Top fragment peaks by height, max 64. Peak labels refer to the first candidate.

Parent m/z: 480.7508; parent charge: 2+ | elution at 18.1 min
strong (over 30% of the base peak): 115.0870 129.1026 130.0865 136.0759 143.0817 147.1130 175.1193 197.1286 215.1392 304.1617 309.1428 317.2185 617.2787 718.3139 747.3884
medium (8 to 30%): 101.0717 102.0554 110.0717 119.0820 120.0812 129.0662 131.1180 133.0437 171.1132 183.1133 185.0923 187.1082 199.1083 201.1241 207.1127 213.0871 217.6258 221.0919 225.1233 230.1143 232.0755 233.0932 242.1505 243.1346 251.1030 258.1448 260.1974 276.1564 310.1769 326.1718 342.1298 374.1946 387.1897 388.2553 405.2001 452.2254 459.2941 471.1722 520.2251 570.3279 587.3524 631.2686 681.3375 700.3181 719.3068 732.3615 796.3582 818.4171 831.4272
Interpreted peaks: 101.0717 Imm-Q, 115.0870 a2, 129.1026 y1-18, 130.0865 y1-17, 133.0437 Imm-C(cam), 143.0817 b2, 147.1130 y1, 242.1505 internal AGI, 260.1974 y2, 317.2185 y3, 374.1946 y7^2+, 388.2553 y4, 459.2941 y5, 570.3279 y6-17, 587.3524 y6, 747.3884 y7, 818.4171 y8
ID: AAAC[Carbamidomethyl]QAAGIK
ID confidence: almost certain, 99%
Elemental formula: C39H69N13O13S | Calculated monoisotopic mass: 959.4859 Da | Precursor mass error: +1.2 ppm | Explained intensity: 37% | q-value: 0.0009 | Observed mass: 959.487 Da | Termini: one end was not made by the enzyme

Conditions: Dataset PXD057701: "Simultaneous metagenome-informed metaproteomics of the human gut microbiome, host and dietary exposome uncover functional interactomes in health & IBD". The study's record names Homo sapiens and Mus musculus. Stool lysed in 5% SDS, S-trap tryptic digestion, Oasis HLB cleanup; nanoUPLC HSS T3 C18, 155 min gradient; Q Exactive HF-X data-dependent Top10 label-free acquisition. The protease here was trypsin. Peptides were fragmented with HCD.